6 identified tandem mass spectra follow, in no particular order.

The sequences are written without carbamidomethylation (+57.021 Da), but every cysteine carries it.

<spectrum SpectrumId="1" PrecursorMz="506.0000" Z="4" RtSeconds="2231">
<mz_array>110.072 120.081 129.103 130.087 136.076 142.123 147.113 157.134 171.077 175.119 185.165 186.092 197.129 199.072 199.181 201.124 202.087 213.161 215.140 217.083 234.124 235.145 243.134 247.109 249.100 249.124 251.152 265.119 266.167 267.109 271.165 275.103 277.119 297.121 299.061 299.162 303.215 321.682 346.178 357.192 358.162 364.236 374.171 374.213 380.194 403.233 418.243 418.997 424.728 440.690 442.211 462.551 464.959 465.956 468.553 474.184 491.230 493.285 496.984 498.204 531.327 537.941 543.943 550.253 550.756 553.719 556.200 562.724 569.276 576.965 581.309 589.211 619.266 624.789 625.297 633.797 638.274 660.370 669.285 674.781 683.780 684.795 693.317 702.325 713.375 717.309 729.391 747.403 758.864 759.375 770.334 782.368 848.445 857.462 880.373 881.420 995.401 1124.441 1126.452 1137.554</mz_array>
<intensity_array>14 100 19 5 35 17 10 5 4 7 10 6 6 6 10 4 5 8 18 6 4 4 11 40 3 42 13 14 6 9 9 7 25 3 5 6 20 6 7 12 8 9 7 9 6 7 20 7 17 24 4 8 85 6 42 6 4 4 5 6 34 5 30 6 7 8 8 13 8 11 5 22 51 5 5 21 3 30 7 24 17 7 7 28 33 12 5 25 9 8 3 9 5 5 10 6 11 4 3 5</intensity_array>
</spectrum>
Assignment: EYVLLHESSDTSEIDRK (probable)
PTMs: none; Formula: C86H137N23O33; Precursor mass error: -2.0 ppm; Bond coverage: 13 of 16
Fragment ions: 110.072 H immonium, 129.103 y_1-H2O, 130.087 y_1-NH3, 136.076 Y immonium, 147.113 y_1, 265.119 a_2, 266.167 y_4^2+, 275.103 b_2-H2O, 303.215 y_2, 321.682 y_5-H2O^2+, 358.162 int. EID, 364.236 int. LLH, 374.171 b_3-H2O, 380.194 int. LHE, 418.243 y_3, 424.728 y_7^2+, 468.553 y_12^3+, 531.327 y_4, 543.943 y_14^3+, 569.276 y_10^2+, 576.965 y_15^3+, 624.789 y_11-H2O^2+, 633.797 y_11^2+, 660.370 y_5, 693.317 y_12-H2O^2+, 702.325 y_12^2+, 729.391 y_6-H2O, 747.403 y_6, 758.864 y_13^2+, 848.445 y_7

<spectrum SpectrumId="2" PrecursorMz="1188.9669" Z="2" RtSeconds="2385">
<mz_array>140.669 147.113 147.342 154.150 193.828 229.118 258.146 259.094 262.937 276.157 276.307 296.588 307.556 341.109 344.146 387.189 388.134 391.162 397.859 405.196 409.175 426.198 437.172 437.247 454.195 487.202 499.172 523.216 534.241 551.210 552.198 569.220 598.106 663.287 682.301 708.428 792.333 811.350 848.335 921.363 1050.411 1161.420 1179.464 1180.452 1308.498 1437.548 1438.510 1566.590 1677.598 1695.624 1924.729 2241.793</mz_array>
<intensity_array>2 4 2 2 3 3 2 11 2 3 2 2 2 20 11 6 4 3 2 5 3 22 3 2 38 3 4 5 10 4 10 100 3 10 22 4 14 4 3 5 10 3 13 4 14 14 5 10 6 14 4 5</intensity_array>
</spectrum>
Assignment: [Gln->pyro-Glu]-QNDLDIEEEEEEEEEEEEK (secure)
PTMs: cyclisation to pyroglutamate on the N-terminus; Formula: C95H141N21O50; Precursor mass error: +2.4 ppm; Bond coverage: 16 of 18
Fragment ions: 147.113 y_1, 229.118 int. DL, 258.146 y_2-H2O, 259.094 int. EE, 276.157 y_2, 341.109 b_3, 344.146 int. DLD, 387.189 y_3-H2O, 388.134 int. EEE, 405.196 y_3, 426.198 a_4, 437.172 b_4-NH3, 454.195 b_4, 487.202 int. DIEE, 534.241 y_4, 551.210 b_5-H2O, 552.198 b_5-NH3, 569.220 b_5, 663.287 y_5, 682.301 b_6, 792.333 y_6, 811.350 b_7, 921.363 y_7, 1050.411 y_8, 1179.464 y_9, 1180.452 parent-NH3^2+, 1308.498 y_10, 1437.548 y_11, 1566.590 y_12, 1677.598 y_13-H2O, 1695.624 y_13

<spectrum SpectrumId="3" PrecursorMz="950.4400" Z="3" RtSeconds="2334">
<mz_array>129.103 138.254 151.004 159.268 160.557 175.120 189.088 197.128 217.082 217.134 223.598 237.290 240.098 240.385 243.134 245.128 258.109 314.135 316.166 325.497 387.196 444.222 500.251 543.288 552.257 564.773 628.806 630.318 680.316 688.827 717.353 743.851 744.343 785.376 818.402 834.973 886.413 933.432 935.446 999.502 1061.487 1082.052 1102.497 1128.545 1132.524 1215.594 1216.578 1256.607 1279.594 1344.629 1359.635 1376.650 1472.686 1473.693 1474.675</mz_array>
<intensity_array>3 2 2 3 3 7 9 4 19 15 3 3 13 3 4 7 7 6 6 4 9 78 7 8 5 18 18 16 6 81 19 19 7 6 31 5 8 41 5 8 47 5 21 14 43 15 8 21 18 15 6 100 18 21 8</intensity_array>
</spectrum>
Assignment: SEPVKEESSELEQPFAQDTSSVGPDR via the M+1 peak (probable)
PTMs: none; Formula: C119H186N32O49; Bond coverage: 18 of 25
Fragment ions: 175.120 y_1, 189.088 a_2, 197.128 int. PV, 217.082 b_2, 217.134 int. PF-CO, 240.098 int. EQ-H2O, 243.134 int. EL, 245.128 int. PF, 258.109 int. EQ, 314.135 b_3, 316.166 int. PFA, 387.196 y_3, 444.222 y_4, 543.288 y_5, 630.318 y_6, 680.316 y_13-NH3^2+, 688.827 y_13^2+, 717.353 y_7, 743.851 y_14-H2O^2+, 744.343 y_14-NH3^2+, 785.376 b_14^2+, 818.402 y_8, 886.413 b_8, 933.432 y_9, 1061.487 y_10, 1102.497 b_10, 1132.524 y_11, 1215.594 b_11, 1279.594 y_12, 1344.629 b_12, 1359.635 y_13-NH3, 1376.650 y_13, 1472.686 b_13, 1473.693 b_13 isotope

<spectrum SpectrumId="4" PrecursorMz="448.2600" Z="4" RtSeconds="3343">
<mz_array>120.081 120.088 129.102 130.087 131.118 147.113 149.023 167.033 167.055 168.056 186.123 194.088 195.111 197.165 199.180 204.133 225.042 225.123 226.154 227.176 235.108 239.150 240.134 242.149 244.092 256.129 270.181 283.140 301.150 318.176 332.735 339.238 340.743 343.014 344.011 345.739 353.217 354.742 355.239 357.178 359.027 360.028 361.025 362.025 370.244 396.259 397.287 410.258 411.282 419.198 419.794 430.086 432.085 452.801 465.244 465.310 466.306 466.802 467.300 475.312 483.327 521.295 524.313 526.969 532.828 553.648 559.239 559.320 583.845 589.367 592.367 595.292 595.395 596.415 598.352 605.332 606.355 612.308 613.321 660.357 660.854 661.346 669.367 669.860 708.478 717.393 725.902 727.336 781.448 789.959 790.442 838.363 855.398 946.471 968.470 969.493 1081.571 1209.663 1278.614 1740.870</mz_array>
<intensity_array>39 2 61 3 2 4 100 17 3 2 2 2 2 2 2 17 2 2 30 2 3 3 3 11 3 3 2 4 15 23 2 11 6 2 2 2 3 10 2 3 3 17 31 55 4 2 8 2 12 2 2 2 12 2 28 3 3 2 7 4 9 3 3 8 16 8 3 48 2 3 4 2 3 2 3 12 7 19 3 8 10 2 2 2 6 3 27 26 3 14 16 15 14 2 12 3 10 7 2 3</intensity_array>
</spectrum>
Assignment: IPKIQKLLQDFFNGK via the M+1 peak (probable)
PTMs: none; Formula: C85H137N21O21; Bond coverage: 14 of 14
Fragment ions: 120.081 F immonium, 129.102 y_1-H2O, 130.087 y_1-NH3, 147.113 y_1, 186.123 y_2-H2O, 199.180 int. LL-CO, 204.133 y_2, 226.154 int. PK, 227.176 int. LL, 242.149 int. IQ, 244.092 int. QD, 301.150 y_3-NH3, 318.176 y_3, 339.238 b_3, 345.739 b_6-H2O^2+, 354.742 b_6^2+, 357.178 int. LQD, 370.244 int. KIQ, 411.282 b_7^2+, 419.198 y_7-H2O^2+, 465.244 y_4, 467.300 int. PKIQ, 483.327 int. IQKL, 526.969 y_13^3+, 559.320 y_14^3+, 589.367 b_10^2+, 595.292 y_5-NH3, 595.395 int. PKIQK, 605.332 y_10^2+, 612.308 y_5, 660.357 y_11-H2O^2+, 660.854 y_11-NH3^2+, 669.367 y_11^2+, 708.478 b_6, 717.393 y_12-NH3^2+, 725.902 y_12^2+, 727.336 y_6, 781.448 y_13-NH3^2+, 789.959 y_13^2+, 838.363 y_7-NH3, 855.398 y_7, 968.470 y_8, 1081.571 y_9, 1209.663 y_10

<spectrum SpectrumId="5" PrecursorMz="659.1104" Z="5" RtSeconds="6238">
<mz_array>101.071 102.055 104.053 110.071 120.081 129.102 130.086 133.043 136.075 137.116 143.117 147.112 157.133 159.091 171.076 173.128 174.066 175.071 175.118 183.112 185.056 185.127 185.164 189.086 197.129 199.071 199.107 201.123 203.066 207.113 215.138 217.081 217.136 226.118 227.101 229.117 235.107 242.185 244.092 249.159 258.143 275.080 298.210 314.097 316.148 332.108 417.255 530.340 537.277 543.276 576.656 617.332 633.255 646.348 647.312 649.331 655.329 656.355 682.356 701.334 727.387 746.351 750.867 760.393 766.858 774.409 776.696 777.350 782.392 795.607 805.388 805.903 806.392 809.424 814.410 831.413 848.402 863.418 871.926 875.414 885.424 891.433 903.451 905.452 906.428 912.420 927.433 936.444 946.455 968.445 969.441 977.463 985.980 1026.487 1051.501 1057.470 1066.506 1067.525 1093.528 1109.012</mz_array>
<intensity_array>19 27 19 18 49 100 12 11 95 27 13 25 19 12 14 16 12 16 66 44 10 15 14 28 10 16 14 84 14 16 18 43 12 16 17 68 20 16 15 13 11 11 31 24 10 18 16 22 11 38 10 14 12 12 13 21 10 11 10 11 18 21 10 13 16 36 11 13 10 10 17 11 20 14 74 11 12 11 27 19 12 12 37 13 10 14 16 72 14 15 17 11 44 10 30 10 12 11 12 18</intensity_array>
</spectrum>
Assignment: LDSELKNM[Oxidation]QDMVEDYRNKYEDEINKR (secure)
PTMs: oxidation on M8; Formula: C137H219N39O51S2; Precursor mass error: -0.8 ppm; Bond coverage: 14 of 25
Fragment ions: 101.071 Q immonium, 102.055 E immonium, 104.053 M immonium, 136.075 Y immonium, 175.118 y_1, 201.123 a_2, 229.117 b_2, 314.097 int. DSE-H2O, 316.148 b_3, 332.108 int. DSE, 417.255 y_3, 530.340 y_4, 543.276 y_12^3+, 701.334 y_16^3+, 774.409 y_6, 805.903 y_12-NH3^2+, 814.410 y_12^2+, 863.418 y_13-NH3^2+, 871.926 y_13^2+, 903.451 y_7, 927.433 y_14-H2O^2+, 936.444 y_14^2+, 977.463 y_15-NH3^2+, 985.980 y_15^2+, 1051.501 y_16^2+, 1066.506 y_8, 1109.012 y_17^2+

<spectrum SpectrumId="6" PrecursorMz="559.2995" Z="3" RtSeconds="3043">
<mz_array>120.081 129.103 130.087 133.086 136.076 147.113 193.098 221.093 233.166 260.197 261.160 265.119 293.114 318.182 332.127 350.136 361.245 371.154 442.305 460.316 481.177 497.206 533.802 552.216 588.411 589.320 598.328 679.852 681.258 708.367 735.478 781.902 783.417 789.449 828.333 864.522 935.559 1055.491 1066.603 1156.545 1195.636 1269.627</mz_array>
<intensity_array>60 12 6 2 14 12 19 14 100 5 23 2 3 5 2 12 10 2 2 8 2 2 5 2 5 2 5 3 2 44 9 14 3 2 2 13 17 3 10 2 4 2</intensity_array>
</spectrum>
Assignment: LFGYEMAEFKVTIK (secure)
PTMs: none; Formula: C80H122N16O21S; Precursor mass error: +4.5 ppm; Bond coverage: 13 of 13
Fragment ions: 120.081 F immonium, 129.103 y_1-H2O, 130.087 y_1-NH3, 136.076 Y immonium, 147.113 y_1, 193.098 int. GY-CO, 221.093 int. GY, 233.166 a_2, 260.197 y_2, 261.160 b_2, 265.119 int. YE-CO, 293.114 int. YE, 318.182 b_3, 332.127 int. EMA, 350.136 int. GYE, 361.245 y_3, 442.305 y_4-H2O, 460.316 y_4, 481.177 int. GYEM, 497.206 int. FGYE, 533.802 y_9^2+, 588.411 y_5, 589.320 y_10-H2O^2+, 598.328 y_10^2+, 679.852 y_11^2+, 708.367 y_12^2+, 735.478 y_6, 781.902 y_13^2+, 864.522 y_7, 935.559 y_8, 1066.603 y_9, 1195.636 y_10

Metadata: Sample species: Homo sapiens. The protease here was trypsin. Method used for fragmentation: HCD.